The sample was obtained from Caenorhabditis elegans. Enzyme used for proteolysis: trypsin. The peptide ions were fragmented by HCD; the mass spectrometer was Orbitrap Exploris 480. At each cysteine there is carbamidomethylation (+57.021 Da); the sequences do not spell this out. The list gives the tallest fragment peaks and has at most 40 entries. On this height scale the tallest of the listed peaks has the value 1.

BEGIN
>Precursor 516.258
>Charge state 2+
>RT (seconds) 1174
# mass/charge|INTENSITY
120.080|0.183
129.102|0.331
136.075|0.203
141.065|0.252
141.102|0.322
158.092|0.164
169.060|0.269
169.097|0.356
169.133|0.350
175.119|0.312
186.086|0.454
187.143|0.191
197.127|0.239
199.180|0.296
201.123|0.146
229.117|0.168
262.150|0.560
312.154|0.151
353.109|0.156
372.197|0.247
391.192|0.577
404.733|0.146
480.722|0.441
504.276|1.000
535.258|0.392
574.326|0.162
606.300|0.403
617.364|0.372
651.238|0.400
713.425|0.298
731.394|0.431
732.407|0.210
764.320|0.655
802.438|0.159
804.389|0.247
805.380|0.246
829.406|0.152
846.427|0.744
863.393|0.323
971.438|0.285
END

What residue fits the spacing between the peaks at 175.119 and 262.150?
The gap amounts to 87.031; the matching residue is serine (S) at residue mass 87.032.

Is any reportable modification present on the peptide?
Modifications to report: none.

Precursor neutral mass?
1030.501 Da, which is the difference m/z − 1.00728 multiplied by 2.

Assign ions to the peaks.
y1 +R	175.119
y2 +S	262.150
y3 +E	391.192
y4 +I	504.276
y5 +L	617.364
y6 +N	731.394
y7 +D	846.427
b2 +AN	186.086
y7-NH3	829.406
b2-NH3	169.060
a2	158.092

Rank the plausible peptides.
ANDNLIESR
Conf.: 99%